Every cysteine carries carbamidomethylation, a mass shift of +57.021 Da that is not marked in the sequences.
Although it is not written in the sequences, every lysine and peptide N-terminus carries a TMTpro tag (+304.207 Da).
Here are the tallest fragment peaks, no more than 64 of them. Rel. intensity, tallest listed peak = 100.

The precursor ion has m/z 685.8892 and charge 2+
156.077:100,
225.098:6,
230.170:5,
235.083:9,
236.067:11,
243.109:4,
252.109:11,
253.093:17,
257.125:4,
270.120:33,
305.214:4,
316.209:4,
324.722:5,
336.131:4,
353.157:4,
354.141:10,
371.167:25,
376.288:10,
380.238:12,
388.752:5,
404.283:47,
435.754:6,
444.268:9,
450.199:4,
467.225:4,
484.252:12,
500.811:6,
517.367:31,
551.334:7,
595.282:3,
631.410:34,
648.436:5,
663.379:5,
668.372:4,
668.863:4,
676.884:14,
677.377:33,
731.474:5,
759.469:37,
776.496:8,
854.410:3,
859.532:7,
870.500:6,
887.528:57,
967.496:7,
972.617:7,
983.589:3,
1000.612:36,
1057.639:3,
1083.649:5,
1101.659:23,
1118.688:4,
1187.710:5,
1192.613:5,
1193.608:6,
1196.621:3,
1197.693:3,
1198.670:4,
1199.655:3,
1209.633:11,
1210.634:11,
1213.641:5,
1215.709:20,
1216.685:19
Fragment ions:
156.077	y(1)
270.120	y(2)
371.167	y(3)
484.252	y(4)
854.410	y(7)
967.496	y(8)
404.283	b(1)
517.367	b(2)
631.410	b(3)
759.469	b(4)
887.528	b(5)
1000.612	b(6)
1101.659	b(7)
1215.709	b(8)
252.109	y(2)-H2O
253.093	y(2)-NH3
353.157	y(3)-H2O
354.141	y(3)-NH3
467.225	y(4)-NH3
595.282	y(5)-NH3
870.500	b(5)-NH3
983.589	b(6)-NH3
1083.649	b(7)-H2O
1197.693	b(8)-H2O
1198.670	b(8)-NH3
376.288	a(1)
731.474	a(4)
859.532	a(5)
972.617	a(6)
1187.710	a(8)
676.884	precursor-H2O^2
677.377	precursor-NH3^2
243.109	int(NQ)
257.125	int(QQ)
305.214	cleaved tag
Call: VLNQQLTNH
Confidence: secure, 99%
Mods: only the fixed ones; Molecular formula: C53[13C]7H100N16[15N]2O18; Theoretical neutral mass: 1369.7639 Da; Share of listed intensity explained: 77%; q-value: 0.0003; Peptide ends: one end was not made by the enzyme; Residues the ladder does not order: none

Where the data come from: Species of origin: Mus musculus. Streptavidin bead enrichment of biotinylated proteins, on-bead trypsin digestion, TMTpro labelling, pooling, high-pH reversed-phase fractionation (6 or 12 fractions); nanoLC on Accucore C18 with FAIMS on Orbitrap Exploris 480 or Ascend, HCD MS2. Experimental condition: extract: streptavidin-enriched biotinylated proteins; fraction: fraction 6. The peptides result from digestion with trypsin. How were the ions fragmented? By HCD.